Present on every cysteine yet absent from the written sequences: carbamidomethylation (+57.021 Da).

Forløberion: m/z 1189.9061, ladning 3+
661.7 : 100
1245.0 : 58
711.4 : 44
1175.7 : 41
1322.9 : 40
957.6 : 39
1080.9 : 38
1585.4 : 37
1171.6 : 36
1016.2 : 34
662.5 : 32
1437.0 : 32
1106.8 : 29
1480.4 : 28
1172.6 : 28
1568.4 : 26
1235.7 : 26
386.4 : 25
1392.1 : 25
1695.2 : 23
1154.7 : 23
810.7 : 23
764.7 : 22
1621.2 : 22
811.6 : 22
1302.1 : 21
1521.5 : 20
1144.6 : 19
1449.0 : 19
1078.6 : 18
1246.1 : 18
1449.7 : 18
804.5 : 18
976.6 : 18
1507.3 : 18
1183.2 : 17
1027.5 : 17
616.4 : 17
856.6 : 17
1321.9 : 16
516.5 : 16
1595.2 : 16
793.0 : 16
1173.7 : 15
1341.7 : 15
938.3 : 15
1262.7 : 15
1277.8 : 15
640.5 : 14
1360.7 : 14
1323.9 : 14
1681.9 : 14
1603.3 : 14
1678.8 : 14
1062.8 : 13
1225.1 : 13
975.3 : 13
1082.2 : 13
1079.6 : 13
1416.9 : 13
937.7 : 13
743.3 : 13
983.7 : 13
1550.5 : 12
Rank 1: no peptide assigned
Precursor neutral mass: 3566.696 Da

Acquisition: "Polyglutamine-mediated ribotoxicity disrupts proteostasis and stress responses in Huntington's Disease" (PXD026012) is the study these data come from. Organisms in this study: Homo sapiens and Mus musculus. Sample conditions: method: CID, ion trap MS/MS peak list (MaxQuant). Protein digestion was performed with trypsin. Fragment masses are of low resolution, good to about 0.5 m/z.